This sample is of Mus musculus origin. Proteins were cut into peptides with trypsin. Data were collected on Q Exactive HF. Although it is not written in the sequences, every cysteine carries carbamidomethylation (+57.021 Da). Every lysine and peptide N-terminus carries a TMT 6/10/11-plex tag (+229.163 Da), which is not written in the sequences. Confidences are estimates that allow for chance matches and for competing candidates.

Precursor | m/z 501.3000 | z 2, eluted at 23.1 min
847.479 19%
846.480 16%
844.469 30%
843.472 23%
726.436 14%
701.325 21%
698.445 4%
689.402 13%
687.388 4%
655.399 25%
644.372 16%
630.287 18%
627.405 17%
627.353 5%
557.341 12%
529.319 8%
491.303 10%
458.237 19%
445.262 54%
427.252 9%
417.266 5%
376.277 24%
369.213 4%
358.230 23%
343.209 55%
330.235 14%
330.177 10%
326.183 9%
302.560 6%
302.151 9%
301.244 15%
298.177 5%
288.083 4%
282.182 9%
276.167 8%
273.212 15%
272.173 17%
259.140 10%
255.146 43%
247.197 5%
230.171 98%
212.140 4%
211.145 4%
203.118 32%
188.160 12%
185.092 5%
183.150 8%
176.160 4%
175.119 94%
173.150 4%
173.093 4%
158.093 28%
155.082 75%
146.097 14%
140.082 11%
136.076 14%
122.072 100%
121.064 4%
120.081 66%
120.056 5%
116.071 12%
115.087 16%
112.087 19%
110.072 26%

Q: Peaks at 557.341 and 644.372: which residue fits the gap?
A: Delta = 87.031; match: serine (S) (residue mass 87.032).

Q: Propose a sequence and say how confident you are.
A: QSPLATR [90%]

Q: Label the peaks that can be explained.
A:
175.119 → y1
276.167 → y2
557.341 → y5
644.372 → y6
358.230 → b1
445.262 → b2
655.399 → b4
726.436 → b5
158.093 → y1-NH3
259.140 → y2-NH3
330.177 → y3-NH3
627.353 → y6-NH3
427.252 → b2-H2O
330.235 → a1
417.266 → a2
627.405 → a4
698.445 → a5
282.182 → int PLA
298.177 → int SPL
369.213 → int SPLA
112.087 → imm(R-NH3)
230.171 → cleaved tag

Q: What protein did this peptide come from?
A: Potassium/sodium hyperpolarization-activated cyclic nucleotide-gated channel 1 (Hcn1, O88704), residues 698 to 704 (other genes whose proteins hold it: 1).

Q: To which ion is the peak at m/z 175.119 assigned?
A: Ion y1 is the peak at m/z 175.119: the last residue (R), charge 1+.

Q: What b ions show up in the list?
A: b1, b2, b4 and b5.